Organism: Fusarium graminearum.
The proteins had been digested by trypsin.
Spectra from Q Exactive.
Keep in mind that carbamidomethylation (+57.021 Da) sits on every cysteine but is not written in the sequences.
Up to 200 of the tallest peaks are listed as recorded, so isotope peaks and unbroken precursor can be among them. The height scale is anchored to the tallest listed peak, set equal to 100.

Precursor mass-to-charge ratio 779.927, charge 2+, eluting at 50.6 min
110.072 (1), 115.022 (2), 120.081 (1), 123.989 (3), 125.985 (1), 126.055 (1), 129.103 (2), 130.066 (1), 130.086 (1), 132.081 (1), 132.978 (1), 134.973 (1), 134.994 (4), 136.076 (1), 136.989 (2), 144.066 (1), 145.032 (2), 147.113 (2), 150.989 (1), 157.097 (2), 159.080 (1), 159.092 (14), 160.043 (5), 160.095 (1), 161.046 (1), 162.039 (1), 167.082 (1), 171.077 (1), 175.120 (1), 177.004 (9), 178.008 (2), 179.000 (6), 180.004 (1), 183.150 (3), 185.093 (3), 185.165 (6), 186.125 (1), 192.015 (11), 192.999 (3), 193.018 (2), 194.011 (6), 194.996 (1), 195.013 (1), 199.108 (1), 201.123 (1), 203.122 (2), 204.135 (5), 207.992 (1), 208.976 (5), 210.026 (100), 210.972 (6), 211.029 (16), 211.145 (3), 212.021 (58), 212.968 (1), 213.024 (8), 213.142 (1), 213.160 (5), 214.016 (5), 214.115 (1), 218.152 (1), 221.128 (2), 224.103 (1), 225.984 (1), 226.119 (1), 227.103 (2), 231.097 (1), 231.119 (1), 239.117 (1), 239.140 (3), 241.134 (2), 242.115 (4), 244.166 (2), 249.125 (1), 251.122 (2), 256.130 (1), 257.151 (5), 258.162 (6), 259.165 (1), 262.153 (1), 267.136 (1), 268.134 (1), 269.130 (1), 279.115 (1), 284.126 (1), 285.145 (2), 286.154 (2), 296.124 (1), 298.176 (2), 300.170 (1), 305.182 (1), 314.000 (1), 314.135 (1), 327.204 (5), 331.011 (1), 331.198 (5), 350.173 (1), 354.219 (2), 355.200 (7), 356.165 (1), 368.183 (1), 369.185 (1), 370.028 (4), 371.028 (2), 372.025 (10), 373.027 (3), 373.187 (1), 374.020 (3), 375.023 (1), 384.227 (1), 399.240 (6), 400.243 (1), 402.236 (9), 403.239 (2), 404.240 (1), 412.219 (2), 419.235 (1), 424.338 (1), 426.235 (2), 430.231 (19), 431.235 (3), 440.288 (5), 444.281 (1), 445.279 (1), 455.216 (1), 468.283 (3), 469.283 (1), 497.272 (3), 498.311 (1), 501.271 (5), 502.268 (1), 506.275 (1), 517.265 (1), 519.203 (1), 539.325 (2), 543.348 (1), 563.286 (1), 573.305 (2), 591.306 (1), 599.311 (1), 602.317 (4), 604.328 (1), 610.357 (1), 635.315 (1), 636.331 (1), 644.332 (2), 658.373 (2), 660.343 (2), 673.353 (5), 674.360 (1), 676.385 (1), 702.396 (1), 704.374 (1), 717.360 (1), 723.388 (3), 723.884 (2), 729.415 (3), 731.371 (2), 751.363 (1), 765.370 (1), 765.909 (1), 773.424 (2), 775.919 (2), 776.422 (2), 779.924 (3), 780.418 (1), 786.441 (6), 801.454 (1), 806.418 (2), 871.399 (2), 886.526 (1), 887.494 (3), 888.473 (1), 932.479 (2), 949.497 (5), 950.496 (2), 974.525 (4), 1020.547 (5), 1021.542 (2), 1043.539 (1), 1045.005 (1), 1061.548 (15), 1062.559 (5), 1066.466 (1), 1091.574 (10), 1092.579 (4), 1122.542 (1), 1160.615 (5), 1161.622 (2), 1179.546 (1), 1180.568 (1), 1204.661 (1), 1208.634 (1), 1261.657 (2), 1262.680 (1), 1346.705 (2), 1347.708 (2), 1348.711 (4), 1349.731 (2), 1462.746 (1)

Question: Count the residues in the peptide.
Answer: A total of 16 residues.

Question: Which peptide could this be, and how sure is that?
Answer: LPSGIAAYLATAPEGK - 99%

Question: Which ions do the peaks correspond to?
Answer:
y1-H2O 129.103
y1-NH3 130.086
imm. Y 136.076
y1 147.113
a2 183.150
y2-H2O 186.125
y2 204.135
b2 211.145
b3 298.176
a4 327.204
b4 355.200
y4-H2O 412.219
y4 430.231
y4 13C 431.235
a5 440.288
b5 468.283
b5 13C 469.283
y5 501.271
b6 539.325
y6 602.317
b7 610.357
y7 673.353
y7 13C 674.360
y15(2+) 723.388
y15(2+) 13C 723.884
b8 773.424
prec(2+) 779.924
y8 786.441
y9-NH3 932.479
y9 949.497
y9 13C 950.496
y10 1020.547
y10 13C 1021.542
y11 1091.574
y11 13C 1092.579
y12 1204.661
y14 1348.711
Another precursor seems to contribute: VIWVSSSAADVLSPK [z=2] - b2 213.160, y2 244.166, y3 331.198, b3 399.240, y4 444.281, b4 498.311, y5 543.348, y7 729.415, y10 974.525, y11 1061.548, y12 1160.615, y13 1346.705